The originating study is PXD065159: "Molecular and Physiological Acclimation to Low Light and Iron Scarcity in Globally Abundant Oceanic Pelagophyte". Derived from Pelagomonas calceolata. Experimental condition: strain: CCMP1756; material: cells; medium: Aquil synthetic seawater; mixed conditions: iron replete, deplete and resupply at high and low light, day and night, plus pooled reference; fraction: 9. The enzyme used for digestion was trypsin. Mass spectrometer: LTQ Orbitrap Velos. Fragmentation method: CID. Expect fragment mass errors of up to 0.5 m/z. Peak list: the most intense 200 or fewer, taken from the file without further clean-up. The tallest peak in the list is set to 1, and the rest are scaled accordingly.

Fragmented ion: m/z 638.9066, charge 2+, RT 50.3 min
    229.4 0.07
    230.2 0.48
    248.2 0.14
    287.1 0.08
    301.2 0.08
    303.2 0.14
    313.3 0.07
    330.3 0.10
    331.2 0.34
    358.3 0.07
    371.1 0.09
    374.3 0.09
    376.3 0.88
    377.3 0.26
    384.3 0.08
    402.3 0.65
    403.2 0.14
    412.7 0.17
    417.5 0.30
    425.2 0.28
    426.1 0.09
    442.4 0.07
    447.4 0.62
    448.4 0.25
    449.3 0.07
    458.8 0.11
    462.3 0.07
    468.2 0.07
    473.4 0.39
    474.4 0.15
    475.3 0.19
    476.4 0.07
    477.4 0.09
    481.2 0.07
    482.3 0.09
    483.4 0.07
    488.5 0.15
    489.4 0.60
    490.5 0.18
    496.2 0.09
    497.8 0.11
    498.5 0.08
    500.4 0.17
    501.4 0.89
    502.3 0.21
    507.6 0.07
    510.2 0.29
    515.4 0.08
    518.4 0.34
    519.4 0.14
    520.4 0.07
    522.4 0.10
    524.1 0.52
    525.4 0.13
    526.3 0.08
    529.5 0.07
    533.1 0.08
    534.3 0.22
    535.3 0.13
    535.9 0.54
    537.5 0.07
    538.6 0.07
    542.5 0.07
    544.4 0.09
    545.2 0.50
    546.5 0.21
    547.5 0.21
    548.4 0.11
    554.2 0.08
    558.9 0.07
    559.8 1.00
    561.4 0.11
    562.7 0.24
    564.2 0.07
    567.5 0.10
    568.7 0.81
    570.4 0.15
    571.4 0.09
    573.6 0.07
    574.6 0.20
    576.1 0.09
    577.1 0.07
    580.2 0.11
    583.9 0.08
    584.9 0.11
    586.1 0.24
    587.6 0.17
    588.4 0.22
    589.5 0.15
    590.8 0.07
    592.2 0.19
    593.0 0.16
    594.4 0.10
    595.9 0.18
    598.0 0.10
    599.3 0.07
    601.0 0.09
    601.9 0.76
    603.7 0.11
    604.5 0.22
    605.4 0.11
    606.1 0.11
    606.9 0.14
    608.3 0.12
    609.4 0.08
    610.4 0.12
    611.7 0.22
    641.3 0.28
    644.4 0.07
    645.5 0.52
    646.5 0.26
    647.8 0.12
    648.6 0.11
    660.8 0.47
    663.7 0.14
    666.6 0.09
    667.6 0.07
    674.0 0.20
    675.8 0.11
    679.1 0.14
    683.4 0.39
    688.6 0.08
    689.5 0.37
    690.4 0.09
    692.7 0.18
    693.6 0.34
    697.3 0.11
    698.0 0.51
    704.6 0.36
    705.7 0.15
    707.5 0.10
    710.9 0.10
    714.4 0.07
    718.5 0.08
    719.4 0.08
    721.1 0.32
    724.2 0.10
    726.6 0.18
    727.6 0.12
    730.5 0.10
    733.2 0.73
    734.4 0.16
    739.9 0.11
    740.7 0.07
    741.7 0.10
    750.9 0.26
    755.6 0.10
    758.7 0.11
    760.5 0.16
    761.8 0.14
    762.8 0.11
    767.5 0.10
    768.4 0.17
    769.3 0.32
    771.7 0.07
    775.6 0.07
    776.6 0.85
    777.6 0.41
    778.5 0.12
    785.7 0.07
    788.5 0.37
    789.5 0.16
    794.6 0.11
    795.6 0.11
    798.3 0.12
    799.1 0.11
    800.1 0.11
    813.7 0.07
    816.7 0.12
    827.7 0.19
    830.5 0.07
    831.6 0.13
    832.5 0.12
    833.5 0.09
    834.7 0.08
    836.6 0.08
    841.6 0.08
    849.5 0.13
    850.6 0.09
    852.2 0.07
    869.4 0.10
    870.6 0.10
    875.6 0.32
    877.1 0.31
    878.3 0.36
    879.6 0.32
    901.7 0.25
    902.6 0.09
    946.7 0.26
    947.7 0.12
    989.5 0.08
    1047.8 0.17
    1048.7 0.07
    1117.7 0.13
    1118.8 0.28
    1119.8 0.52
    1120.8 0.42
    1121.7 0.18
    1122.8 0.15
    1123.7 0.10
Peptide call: (tmt)-TAVMGVLK(tmt)
Est. probability: 0.99
PTMs: a TMT 6/10/11-plex tag on the N-terminus and a TMT 6/10/11-plex tag on K8
Precursor mass error: -0.3 ppm
Share of listed intensity explained: 24%
Backbone bonds with an ion: 7 of 7
Source protein: Beta-adaptin appendage C-terminal subdomain domain-containing protein (PCAL00307_LOCUS20169, A0A7S4ED65)
Protein positions: 158-165
Neutral mass: 1275.799 Da
Residues whose order the peaks leave open: none
Assignments: 376.3: y1 | 489.4: y2 | 588.4: y3 | 645.5: y4 | 776.6: y5 | 875.6: y6 | 946.7: y7 | 331.2: b1 | 402.3: b2 | 501.4: b3 | 689.5: b5 | 788.5: b6 | 901.7: b7 | 358.3: y1-H2O | 384.3: b2-H2O | 303.2: a1 | 374.3: a2 | 473.4: a3 | 377.3: y1 M+1 | 403.2: b2 M+1 | 490.5: y2 M+1 | 502.3: b3 M+1 | 646.5: y4 M+1 | 690.4: b5 M+1 | 777.6: y5 M+1 | 789.5: b6 M+1 | 902.6: b7 M+1 | 947.7: y7 M+1